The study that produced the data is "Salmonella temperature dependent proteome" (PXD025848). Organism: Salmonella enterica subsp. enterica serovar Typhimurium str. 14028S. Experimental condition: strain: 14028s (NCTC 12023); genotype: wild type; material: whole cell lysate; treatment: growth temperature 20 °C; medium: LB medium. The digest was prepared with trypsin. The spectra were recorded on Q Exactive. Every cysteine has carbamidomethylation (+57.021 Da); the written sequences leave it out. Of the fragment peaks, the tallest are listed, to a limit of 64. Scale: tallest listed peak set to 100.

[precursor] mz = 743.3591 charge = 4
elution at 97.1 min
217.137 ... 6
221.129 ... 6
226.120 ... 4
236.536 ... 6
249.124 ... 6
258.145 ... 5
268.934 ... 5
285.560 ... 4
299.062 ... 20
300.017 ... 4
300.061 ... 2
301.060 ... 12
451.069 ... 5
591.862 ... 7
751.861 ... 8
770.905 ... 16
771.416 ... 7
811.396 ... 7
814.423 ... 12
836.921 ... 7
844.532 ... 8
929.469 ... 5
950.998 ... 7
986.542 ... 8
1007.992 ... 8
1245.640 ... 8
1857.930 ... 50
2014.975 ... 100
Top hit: TFTASSSSCAITESPVVVALDYHERDK [60%]
Marked peaks: y16 at 1857.93 | y13++ at 770.91 | y14++ at 814.42 | y10 at 1245.64 | b2 at 249.12 | a2 at 221.13 | y16++ at 929.47